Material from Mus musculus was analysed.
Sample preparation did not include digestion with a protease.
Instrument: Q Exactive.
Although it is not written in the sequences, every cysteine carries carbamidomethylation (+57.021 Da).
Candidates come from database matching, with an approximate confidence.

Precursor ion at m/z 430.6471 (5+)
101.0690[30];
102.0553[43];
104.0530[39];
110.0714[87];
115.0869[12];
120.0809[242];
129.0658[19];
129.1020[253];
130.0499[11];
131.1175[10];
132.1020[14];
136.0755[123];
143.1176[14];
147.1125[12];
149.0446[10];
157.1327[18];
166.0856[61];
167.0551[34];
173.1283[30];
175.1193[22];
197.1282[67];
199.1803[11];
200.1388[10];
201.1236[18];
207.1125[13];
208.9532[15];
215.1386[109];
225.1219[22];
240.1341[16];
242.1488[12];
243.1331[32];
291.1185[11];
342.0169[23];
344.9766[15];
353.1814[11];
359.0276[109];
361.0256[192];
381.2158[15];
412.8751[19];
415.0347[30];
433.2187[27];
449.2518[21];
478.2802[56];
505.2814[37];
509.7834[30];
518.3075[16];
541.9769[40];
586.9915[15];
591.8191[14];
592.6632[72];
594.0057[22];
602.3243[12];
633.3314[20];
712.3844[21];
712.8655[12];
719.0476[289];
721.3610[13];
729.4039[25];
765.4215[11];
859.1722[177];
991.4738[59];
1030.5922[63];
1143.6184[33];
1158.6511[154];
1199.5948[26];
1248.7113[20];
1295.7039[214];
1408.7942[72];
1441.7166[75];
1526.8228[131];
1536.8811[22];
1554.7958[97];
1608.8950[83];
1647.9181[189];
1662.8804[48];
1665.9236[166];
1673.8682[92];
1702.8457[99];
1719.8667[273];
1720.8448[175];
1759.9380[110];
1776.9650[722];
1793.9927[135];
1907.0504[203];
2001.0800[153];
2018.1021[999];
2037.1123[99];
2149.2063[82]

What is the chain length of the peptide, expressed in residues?
Peptide length = 17 residues.

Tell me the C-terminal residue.
L/I = leucine or isoleucine.

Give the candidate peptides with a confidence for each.
IELQEKLHQNICRKRAL
Confidence: high
Competing matches: none found

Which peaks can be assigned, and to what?
102.0553 immonium E | 110.0714 immonium H | 132.1020 y1 | 215.1386 a2 | 225.1219 b2-H2O | 242.1488 internal-LQ | 243.1331 b2 | 1030.5922 y8 | 1158.6511 y9 | 1295.7039 y10 | 1408.7942 y11 | 1536.8811 y12 | 1647.9181 y13-H2O | 1662.8804 b13 | 1665.9236 y13 | 1776.9650 y14-NH3 | 1793.9927 y14 | 1907.0504 y15 | 2001.0800 b16-NH3 | 2018.1021 b16 | 2149.2063 precursor

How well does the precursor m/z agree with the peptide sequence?
Compared with the calculated m/z (430.6463), the error amounts to +1.9 ppm.

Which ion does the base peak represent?
The peak at m/z 2018.1021 is assigned to b16, which represents the first 16 residues (IELQEKLHQNICRKRA), charge 1+.

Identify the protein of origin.
Phenylalanine--tRNA ligase beta subunit (Farsb, Q9WUA2), residues 140 to 156.

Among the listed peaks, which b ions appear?
b2, b13 and b16.